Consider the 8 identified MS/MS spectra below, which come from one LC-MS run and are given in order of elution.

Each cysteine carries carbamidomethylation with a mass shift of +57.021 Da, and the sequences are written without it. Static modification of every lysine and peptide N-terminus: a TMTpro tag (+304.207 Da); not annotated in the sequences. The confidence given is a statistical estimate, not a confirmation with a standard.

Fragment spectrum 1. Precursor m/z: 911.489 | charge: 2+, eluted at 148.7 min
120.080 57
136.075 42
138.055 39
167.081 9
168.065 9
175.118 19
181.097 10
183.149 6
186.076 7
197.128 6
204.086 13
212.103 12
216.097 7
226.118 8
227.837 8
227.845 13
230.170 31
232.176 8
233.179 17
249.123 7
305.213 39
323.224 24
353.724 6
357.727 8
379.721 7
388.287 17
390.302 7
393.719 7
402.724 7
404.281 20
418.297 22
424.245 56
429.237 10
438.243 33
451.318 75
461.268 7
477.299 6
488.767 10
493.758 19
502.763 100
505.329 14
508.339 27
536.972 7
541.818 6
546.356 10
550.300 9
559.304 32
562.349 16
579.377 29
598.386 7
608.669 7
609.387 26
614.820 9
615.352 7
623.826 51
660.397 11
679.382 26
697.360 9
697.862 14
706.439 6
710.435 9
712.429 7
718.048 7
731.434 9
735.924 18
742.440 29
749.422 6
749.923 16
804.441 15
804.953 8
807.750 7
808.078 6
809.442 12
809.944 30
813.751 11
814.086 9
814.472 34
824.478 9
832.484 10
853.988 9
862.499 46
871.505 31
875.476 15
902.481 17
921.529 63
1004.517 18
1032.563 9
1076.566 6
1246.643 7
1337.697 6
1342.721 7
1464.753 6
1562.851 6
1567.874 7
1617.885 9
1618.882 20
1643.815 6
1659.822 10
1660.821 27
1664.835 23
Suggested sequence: LQNATPT[+79.9663]NFK
Certainty: 0.85
Alternatives: LQNAT[+79.9663]PTNFK (prob. 0.15)
Too few site-determining ions to place the modification firmly.
Peak annotations (top candidate):
| m/z | ion |
|---|---|
| 451.318 | y1 |
| 598.386 | y2 |
| 712.429 | y3 |
| 418.297 | b1 |
| 546.356 | b2 |
| 660.397 | b3 |
| 731.434 | b4 |
| 832.484 | b5 |
| 814.472 | b5-H2O |
| 390.302 | a1 |
| 862.499 | p-H3PO4++ |
| 902.481 | p-H2O++ |
| 120.080 | immonium F |
| 305.213 | whole tag |

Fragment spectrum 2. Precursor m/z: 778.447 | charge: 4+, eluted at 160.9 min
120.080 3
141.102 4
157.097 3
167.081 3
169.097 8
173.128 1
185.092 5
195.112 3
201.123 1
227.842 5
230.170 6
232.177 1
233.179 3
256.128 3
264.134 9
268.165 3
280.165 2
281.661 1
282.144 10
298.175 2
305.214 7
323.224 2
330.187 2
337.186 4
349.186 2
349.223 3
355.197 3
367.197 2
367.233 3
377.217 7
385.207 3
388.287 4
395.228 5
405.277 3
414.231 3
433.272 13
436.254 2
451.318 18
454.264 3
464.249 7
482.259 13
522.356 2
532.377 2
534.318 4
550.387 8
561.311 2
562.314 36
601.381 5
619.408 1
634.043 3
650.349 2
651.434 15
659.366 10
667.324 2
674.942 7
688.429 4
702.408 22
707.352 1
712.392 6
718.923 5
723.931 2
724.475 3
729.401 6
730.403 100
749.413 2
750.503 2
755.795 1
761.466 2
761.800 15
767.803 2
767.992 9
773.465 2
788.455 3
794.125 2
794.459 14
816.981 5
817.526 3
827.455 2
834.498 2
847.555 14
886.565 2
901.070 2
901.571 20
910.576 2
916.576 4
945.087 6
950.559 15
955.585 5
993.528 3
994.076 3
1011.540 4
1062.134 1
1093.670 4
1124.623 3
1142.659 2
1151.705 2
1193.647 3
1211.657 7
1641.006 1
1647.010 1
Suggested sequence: QEPAPPSLSPAVSVKS[+79.9663]PVTVK
Certainty: 0.99
Peak annotations:
| m/z | ion |
|---|---|
| 451.318 | y1 |
| 550.387 | y2 |
| 651.434 | y3 |
| 750.503 | y4 |
| 847.555 | y5 |
| 723.931 | y7++ |
| 773.465 | y8++ |
| 816.981 | y9++ |
| 950.559 | y12++ |
| 634.043 | y12+++ |
| 994.076 | y13++ |
| 1142.659 | y16++ |
| 794.459 | y17+++ |
| 433.272 | b1 |
| 562.314 | b2 |
| 659.366 | b3 |
| 730.403 | b4 |
| 827.455 | b5 |
| 1011.540 | b7 |
| 1124.623 | b8 |
| 1211.657 | b9 |
| 532.377 | y2-H2O |
| 916.576 | y6-H3PO4 |
| 674.942 | y7-H3PO4++ |
| 724.475 | y8-H3PO4++ |
| 767.992 | y9-H3PO4++ |
| 817.526 | y10-H3PO4++ |
| 901.571 | y12-H3PO4++ |
| 945.087 | y13-H3PO4++ |
| 1093.670 | y16-H3PO4++ |
| 712.392 | b4-H2O |
| 993.528 | b7-H2O |
| 1193.647 | b9-H2O |
| 405.277 | a1 |
| 534.318 | a2 |
| 702.408 | a4 |
| 141.102 | int PA-CO |
| 157.097 | int PS-CO |
| 167.081 | int PS-H2O |
| 169.097 | int PA |
| 173.128 | int SL-CO |
| 185.092 | int PS |
| 195.112 | int PP |
| 201.123 | int SL |
| 256.128 | int SPA |
| 264.134 | int PPS-H2O |
| 268.165 | int PAV |
| 280.165 | int PSL-H2O |
| 282.144 | int PPS |
| 298.175 | int PSL |
| 355.197 | int SPAV |
| 385.207 | int PSLS |
| 395.228 | int PPSL |
| 454.264 | int PAVSV |
| 482.259 | int PPSLS |
| 619.408 | int SVK |
| 886.565 | int PAVSVK |
| 305.214 | whole tag |

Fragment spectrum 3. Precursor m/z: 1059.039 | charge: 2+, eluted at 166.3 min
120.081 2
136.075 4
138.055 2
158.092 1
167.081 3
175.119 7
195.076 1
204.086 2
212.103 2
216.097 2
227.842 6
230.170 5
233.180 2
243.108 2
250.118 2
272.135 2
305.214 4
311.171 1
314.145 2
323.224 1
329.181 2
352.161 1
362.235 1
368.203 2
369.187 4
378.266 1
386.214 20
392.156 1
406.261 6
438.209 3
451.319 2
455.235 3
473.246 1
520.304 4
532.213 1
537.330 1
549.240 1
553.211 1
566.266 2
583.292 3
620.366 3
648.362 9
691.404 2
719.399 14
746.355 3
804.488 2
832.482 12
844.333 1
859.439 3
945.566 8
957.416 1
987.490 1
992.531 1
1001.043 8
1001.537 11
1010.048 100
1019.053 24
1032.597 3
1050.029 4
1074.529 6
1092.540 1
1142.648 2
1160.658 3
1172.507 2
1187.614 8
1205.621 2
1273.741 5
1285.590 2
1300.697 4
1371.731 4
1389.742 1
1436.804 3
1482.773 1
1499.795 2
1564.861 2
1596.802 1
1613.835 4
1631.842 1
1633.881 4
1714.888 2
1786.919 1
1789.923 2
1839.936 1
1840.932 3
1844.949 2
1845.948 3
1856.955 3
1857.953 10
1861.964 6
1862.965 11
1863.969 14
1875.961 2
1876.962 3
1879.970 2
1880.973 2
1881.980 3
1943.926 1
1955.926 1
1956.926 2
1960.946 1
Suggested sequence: TNQAILSQLYQS[+79.9663]PNR
Certainty: 0.99
Peak annotations:
| m/z | ion |
|---|---|
| 175.119 | y1 |
| 386.214 | y3 |
| 553.211 | y4 |
| 844.333 | y6 |
| 957.416 | y7 |
| 1172.507 | y9 |
| 1285.590 | y10 |
| 406.261 | b1 |
| 520.304 | b2 |
| 648.362 | b3 |
| 719.399 | b4 |
| 832.482 | b5 |
| 945.566 | b6 |
| 1032.597 | b7 |
| 1160.658 | b8 |
| 1273.741 | b9 |
| 1436.804 | b10 |
| 1564.861 | b11 |
| 158.092 | y1-NH3 |
| 272.135 | y2-NH3 |
| 368.203 | y3-H2O |
| 369.187 | y3-NH3 |
| 455.235 | y4-H3PO4 |
| 583.292 | y5-H3PO4 |
| 746.355 | y6-H3PO4 |
| 859.439 | y7-H3PO4 |
| 987.490 | y8-H3PO4 |
| 1074.529 | y9-H3PO4 |
| 1187.614 | y10-H3PO4 |
| 1300.697 | y11-H3PO4 |
| 1371.731 | y12-H3PO4 |
| 1499.795 | y13-H3PO4 |
| 1613.835 | y14-H3PO4 |
| 1142.648 | b8-H2O |
| 1633.881 | b12-H3PO4 |
| 378.266 | a1 |
| 620.366 | a3 |
| 691.404 | a4 |
| 804.488 | a5 |
| 1010.048 | p-H3PO4++ |
| 1050.029 | p-H2O++ |
| 212.103 | int PN |
| 216.097 | int SQ |
| 243.108 | int NQ |
| 311.171 | int LSQ-H2O |
| 314.145 | int NQA |
| 329.181 | int LSQ |
| 136.075 | immonium Y |
| 305.214 | whole tag |

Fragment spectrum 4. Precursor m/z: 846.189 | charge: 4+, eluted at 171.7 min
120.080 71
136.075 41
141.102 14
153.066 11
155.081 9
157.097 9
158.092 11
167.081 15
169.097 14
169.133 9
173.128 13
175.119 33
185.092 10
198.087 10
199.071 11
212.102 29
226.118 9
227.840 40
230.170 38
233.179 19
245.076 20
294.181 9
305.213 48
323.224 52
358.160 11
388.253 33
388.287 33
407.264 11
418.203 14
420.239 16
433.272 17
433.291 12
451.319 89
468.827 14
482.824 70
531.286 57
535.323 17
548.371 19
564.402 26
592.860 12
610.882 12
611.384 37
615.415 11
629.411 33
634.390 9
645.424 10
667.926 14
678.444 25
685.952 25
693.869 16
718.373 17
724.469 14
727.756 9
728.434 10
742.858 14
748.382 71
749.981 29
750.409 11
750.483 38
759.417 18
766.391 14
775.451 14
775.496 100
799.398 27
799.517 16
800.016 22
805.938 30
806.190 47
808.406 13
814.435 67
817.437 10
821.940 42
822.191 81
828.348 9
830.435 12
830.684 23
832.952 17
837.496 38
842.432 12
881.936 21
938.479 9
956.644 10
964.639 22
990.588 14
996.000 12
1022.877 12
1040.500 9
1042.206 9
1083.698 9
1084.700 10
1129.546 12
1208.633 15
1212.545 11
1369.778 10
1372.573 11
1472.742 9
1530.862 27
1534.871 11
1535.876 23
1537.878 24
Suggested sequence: QKVPPVLQVLHCGDES[+79.9663]M[+15.9949]LDIGGER
Certainty: 0.90
Peak annotations:
| m/z | ion |
|---|---|
| 175.119 | y1 |
| 418.203 | y4 |
| 531.286 | y5 |
| 433.272 | b1 |
| 433.291 | b2++ |
| 964.639 | b3 |
| 482.824 | b3++ |
| 629.411 | b6++ |
| 685.952 | b7++ |
| 749.981 | b8++ |
| 799.517 | b9++ |
| 158.092 | y1-NH3 |
| 842.432 | y8-CH4SO |
| 305.213 | whole tag |
| 750.483 | b8++ 13C |
| 800.016 | b9++ 13C |

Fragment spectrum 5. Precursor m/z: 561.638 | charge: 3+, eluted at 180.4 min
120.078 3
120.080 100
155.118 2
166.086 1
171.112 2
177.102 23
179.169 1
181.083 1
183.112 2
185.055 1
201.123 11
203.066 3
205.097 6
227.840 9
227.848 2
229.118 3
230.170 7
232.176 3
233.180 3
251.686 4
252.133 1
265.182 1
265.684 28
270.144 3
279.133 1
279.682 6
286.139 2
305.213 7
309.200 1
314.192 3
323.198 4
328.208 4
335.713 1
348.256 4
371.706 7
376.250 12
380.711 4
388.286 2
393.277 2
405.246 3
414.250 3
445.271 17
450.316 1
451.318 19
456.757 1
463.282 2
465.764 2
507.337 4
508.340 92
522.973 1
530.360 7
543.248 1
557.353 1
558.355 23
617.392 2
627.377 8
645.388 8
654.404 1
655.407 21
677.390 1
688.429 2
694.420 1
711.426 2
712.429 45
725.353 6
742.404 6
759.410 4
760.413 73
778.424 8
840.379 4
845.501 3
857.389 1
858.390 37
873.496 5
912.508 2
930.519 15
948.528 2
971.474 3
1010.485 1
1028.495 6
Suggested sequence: AS[+79.9663]LSDIGFGK
Certainty: 0.99
Peak annotations:
| m/z | ion |
|---|---|
| 451.318 | y1 |
| 508.340 | y2 |
| 655.407 | y3 |
| 328.208 | y3++ |
| 712.429 | y4 |
| 376.250 | b1 |
| 543.248 | b2 |
| 858.390 | b5 |
| 971.474 | b6 |
| 1028.495 | b7 |
| 694.420 | y4-H2O |
| 445.271 | b2-H3PO4 |
| 558.355 | b3-H3PO4 |
| 645.388 | b4-H3PO4 |
| 725.353 | b4-H2O |
| 760.413 | b5-H3PO4 |
| 840.379 | b5-H2O |
| 873.496 | b6-H3PO4 |
| 930.519 | b7-H3PO4 |
| 1010.485 | b7-H2O |
| 348.256 | a1 |
| 171.112 | int IG |
| 177.102 | int GF-CO |
| 183.112 | int LS-H2O |
| 185.055 | int SD-H2O |
| 201.123 | int LS |
| 203.066 | int SD |
| 205.097 | int GF |
| 229.118 | int DI |
| 286.139 | int DIG |
| 120.080 | immonium F |
| 305.213 | whole tag |

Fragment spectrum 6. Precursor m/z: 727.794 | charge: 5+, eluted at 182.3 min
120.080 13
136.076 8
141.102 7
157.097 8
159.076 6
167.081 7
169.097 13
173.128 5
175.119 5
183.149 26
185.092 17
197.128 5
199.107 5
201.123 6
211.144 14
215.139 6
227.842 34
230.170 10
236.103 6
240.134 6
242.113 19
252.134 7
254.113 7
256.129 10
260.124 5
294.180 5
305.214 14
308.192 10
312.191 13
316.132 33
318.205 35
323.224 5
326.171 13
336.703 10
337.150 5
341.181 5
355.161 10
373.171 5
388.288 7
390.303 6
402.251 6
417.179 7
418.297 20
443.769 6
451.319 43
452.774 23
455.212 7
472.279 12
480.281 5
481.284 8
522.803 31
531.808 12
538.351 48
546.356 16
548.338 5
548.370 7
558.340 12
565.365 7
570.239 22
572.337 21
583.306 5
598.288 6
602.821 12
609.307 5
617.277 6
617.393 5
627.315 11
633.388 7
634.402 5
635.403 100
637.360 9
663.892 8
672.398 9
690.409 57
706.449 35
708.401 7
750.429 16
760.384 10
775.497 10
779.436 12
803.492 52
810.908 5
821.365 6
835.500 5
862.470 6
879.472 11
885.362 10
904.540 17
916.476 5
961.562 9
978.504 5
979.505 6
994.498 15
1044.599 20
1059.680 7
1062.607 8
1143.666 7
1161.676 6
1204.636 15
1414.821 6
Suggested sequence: IQSGITGTVISAPSSTPITPAM[+15.9949]PLDEDPSK
Certainty: 0.99
Peak annotations:
| m/z | ion |
|---|---|
| 451.319 | y1 |
| 538.351 | y2 |
| 635.403 | y3 |
| 318.205 | y3++ |
| 750.429 | y4 |
| 879.472 | y5 |
| 994.498 | y6 |
| 1204.636 | y8 |
| 602.821 | y8++ |
| 760.384 | y11++ |
| 810.908 | y12++ |
| 418.297 | b1 |
| 546.356 | b2 |
| 633.388 | b3 |
| 690.409 | b4 |
| 803.492 | b5 |
| 904.540 | b6 |
| 961.562 | b7 |
| 1062.607 | b8 |
| 1161.676 | b9 |
| 617.393 | y3-H2O |
| 672.398 | b4-H2O |
| 1044.599 | b8-H2O |
| 1143.666 | b9-H2O |
| 1414.821 | b12-H2O |
| 390.303 | a1 |
| 775.497 | a5 |
| 141.102 | int AP-CO |
| 157.097 | int PS-CO |
| 159.076 | int TG |
| 167.081 | int PS-H2O |
| 169.097 | int AP |
| 173.128 | int TV-CO |
| 183.149 | int PI-CO |
| 185.092 | int PS |
| 197.128 | int IT-H2O |
| 199.107 | int TP |
| 201.123 | int TV |
| 211.144 | int PI |
| 215.139 | int IT |
| 242.113 | int TGT-H2O |
| 256.129 | int SAP |
| 260.124 | int TGT |
| 294.180 | int TPI-H2O |
| 312.191 | int TPI |
| 316.132 | int PAM[+15.9949] |
| 326.171 | int PLD |
| 373.171 | int PSST |
| 417.179 | int TPAM[+15.9949] |
| 455.212 | int PLDE |
| 480.281 | int PITPA |
| 570.239 | int PLDED |
| 583.306 | int PSSTPI |
| 627.315 | int PITPAM[+15.9949] |
| 305.214 | whole tag |

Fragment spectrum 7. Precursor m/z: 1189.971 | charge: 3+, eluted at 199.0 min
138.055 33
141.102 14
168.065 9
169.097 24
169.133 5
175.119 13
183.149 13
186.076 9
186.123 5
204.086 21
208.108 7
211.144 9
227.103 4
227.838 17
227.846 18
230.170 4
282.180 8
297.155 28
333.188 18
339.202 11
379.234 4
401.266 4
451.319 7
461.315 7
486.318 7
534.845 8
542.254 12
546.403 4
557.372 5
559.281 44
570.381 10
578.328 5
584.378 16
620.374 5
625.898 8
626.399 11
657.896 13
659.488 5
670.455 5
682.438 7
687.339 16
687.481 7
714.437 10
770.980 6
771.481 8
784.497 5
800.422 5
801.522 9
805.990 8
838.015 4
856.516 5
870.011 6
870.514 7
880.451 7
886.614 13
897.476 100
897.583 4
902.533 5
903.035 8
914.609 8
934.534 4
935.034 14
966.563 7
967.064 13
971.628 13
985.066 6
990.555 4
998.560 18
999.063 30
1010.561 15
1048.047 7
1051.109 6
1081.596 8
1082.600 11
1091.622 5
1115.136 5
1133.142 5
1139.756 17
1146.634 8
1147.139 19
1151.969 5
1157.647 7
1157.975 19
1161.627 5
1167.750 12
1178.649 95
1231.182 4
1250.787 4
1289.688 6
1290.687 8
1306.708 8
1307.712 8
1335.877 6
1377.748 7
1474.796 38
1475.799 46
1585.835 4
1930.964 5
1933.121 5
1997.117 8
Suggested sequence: RIINLGPVM[+15.9949]LIS[+79.9663]EEQPAQPALPIQPEGTR
Certainty: 0.99
Peak annotations:
| m/z | ion |
|---|---|
| 175.119 | y1 |
| 333.188 | y3 |
| 559.281 | y5 |
| 687.339 | y6 |
| 800.422 | y7 |
| 897.476 | y8 |
| 1010.561 | y9 |
| 1081.596 | y10 |
| 1178.649 | y11 |
| 1306.708 | y12 |
| 1377.748 | y13 |
| 1474.796 | y14 |
| 461.315 | b1 |
| 687.481 | b3 |
| 801.522 | b4 |
| 401.266 | b4++ |
| 914.609 | b5 |
| 971.628 | b6 |
| 486.318 | b6++ |
| 534.845 | b7++ |
| 1167.750 | b8 |
| 584.378 | b8++ |
| 657.896 | b9++ |
| 714.437 | b10++ |
| 770.980 | b11++ |
| 542.254 | y5-NH3 |
| 880.451 | y8-NH3 |
| 1161.627 | y11-NH3 |
| 1289.688 | y12-NH3 |
| 1585.835 | y15-NH3 |
| 557.372 | b2-NH3 |
| 670.455 | b3-NH3 |
| 784.497 | b4-NH3 |
| 897.583 | b5-NH3 |
| 1250.787 | b9-CH4SO |
| 870.011 | b13-H3PO4++ |
| 934.534 | b14-H3PO4++ |
| 998.560 | b15-H3PO4++ |
| 1082.600 | b17-H3PO4++ |
| 1146.634 | b18-H3PO4++ |
| 546.403 | a2 |
| 659.488 | a3 |
| 886.614 | a5 |
| 1139.756 | a8 |
| 141.102 | int PA-CO |
| 169.097 | int PA |
| 183.149 | int LP-CO |
| 211.144 | int LP |
| 227.103 | int PE |
| 282.180 | int PAL |
| 297.155 | int QPA |
| 339.202 | int PIQ |
| 379.234 | int PALP |
| 578.328 | int PAQPAL |
| 620.374 | int PALPIQ |
| 771.481 | b11++ 13C |
| 870.514 | b13-H3PO4++ 13C |
| 999.063 | b15-H3PO4++ 13C |
| 1147.139 | b18-H3PO4++ 13C |
| 1290.687 | y12-NH3 13C |
| 1307.712 | y12 13C |
| 1475.799 | y14 13C |

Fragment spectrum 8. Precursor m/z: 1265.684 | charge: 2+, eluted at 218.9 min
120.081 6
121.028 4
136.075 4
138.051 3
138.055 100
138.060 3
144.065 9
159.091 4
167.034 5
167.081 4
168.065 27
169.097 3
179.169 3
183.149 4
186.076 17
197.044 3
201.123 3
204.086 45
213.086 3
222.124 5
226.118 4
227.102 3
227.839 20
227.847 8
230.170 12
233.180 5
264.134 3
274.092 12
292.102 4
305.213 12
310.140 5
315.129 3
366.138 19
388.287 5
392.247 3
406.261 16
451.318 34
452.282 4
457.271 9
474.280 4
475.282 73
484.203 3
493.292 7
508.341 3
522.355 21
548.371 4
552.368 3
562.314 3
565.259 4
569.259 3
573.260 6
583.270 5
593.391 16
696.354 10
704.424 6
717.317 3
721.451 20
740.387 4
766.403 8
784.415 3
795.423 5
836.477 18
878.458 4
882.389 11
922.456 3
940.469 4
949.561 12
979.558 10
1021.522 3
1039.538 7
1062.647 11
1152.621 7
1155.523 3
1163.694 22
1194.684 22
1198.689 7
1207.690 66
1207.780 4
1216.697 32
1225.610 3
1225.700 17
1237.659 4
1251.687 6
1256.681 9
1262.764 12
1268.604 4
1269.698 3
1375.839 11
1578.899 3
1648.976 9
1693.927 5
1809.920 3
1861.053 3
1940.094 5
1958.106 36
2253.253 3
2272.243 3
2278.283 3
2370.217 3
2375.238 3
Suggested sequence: TS[+79.9663]PPDSSVIVTLLDQAAK
Certainty: 0.99
Peak annotations:
| m/z | ion |
|---|---|
| 451.318 | y1 |
| 522.355 | y2 |
| 593.391 | y3 |
| 721.451 | y4 |
| 836.477 | y5 |
| 949.561 | y6 |
| 1062.647 | y7 |
| 1163.694 | y8 |
| 1262.764 | y9 |
| 1375.839 | y10 |
| 1648.976 | y13 |
| 1861.053 | y15 |
| 1958.106 | y16 |
| 979.558 | y16++ |
| 406.261 | b1 |
| 573.260 | b2 |
| 882.389 | b5 |
| 1155.523 | b8 |
| 1268.604 | b9 |
| 1809.920 | b14 |
| 704.424 | y4-NH3 |
| 1940.094 | y16-H2O |
| 475.282 | b2-H3PO4 |
| 784.415 | b5-H3PO4 |
| 1269.698 | b10-H3PO4 |
| 1216.697 | p-H3PO4++ |
| 1256.681 | p-H2O++ |
| 310.140 | int PPD |
| 315.129 | int DQA |
| 484.203 | int PPDSS |
| 583.270 | int PPDSSV |
| 305.213 | whole tag |

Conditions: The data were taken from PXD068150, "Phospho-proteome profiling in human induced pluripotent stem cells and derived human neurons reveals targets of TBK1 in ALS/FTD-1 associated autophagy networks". Derived from Homo sapiens. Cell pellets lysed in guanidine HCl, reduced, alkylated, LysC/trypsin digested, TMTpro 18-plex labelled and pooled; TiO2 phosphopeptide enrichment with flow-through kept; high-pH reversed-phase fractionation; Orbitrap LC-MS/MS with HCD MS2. Sample conditions: method: TMTpro 18-plex, Orbitrap HCD MS2. Digest: trypsin. Fragmented by HCD.